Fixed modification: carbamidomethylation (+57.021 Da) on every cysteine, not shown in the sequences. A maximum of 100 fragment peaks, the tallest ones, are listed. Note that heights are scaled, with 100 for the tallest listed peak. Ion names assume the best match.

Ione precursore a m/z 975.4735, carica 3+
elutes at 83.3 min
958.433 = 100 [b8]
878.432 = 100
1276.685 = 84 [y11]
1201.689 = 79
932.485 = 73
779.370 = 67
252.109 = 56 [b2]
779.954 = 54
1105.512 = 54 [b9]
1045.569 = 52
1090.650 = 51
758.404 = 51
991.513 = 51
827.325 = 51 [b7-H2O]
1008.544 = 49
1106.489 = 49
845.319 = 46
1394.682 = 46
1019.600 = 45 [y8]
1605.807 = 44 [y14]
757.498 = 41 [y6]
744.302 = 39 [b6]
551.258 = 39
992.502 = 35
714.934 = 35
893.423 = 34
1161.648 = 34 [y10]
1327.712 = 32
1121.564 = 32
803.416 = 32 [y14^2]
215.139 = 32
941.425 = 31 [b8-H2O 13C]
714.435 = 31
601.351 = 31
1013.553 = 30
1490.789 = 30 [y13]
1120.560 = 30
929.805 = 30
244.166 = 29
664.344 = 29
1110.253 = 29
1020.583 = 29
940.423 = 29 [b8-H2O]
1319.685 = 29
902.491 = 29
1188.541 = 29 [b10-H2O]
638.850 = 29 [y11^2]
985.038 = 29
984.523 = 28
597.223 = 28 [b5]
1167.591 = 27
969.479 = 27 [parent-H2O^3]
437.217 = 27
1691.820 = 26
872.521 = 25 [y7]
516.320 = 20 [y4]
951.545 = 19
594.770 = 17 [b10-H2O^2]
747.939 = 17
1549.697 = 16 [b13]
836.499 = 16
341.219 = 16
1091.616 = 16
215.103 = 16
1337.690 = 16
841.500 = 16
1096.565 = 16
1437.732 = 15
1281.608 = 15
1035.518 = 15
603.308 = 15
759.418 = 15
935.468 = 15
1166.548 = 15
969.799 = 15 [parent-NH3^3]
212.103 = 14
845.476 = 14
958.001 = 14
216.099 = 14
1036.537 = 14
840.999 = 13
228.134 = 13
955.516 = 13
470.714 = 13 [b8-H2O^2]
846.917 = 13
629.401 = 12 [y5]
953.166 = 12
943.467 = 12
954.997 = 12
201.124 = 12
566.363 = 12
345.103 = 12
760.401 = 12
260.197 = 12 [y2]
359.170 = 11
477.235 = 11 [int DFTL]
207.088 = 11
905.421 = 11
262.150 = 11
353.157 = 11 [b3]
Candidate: HNTEDFTLFTLDDVDAAFDKIQQLK 0.90
Mods: none
Backbone bonds with an ion: 17 of 24
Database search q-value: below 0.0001
Source protein: Cleavage and polyadenylation specificity factor subunit 2 (CPSF2, Q9P2I0)
Organism: Homo sapiens
Observed mass: 2923.399 Da
Order not shown by the fragments: H1-N2, E4-D5, T7-L8, T10-L11, L24-K25

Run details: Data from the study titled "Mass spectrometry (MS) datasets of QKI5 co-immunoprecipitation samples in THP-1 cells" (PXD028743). Sample species: Homo sapiens. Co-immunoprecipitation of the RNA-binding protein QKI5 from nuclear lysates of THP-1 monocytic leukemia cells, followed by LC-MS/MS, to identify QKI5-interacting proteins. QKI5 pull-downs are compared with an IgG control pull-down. Conditions of this sample: strain: THP-1; material: nuclear lysate; treatment: anti-QKI5 immunoprecipitation. Peptides were generated by digestion with trypsin. For these measurements the instrument was Q Exactive and fragmentation was done by HCD.